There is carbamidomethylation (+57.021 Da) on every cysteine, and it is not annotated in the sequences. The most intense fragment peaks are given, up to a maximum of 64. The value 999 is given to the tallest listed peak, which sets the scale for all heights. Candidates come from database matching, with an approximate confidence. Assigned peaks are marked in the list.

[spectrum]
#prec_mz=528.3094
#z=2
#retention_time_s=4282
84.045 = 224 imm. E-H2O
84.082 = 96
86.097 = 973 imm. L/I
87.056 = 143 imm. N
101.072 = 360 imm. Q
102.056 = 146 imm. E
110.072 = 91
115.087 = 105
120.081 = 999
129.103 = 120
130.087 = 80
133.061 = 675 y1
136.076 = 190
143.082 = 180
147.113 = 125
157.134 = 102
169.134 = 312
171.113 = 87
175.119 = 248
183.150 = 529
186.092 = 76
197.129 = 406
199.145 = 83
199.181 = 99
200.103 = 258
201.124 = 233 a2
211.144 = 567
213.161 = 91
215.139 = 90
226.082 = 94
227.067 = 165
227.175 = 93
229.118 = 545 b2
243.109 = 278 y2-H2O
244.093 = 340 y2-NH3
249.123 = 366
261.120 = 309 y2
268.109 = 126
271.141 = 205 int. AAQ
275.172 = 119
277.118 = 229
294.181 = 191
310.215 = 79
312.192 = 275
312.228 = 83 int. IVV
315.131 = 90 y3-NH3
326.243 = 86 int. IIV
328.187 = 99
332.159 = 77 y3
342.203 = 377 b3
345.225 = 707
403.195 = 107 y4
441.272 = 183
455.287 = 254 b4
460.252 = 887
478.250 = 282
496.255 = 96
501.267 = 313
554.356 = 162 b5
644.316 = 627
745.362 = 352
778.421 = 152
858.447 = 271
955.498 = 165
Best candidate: VEIIVVAAQN
Match probability: 99%
Molecular formula: C47H82N12O15
Precursor mass error: +1.9 ppm
Intensity explained: 34%
From protein: Endoribonuclease L-PSP (Pden_3910, A1B8Y2)
Residues the ladder does not order: V1-E2

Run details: Sample origin: Paracoccus denitrificans PD1222. The sample: strain: PD1222; material: cells; time: mid-exponential phase; extract: SDS lysate, tryptic peptides (SP3). Digestion of the proteins employed trypsin. Note that the instrument was Q Exactive.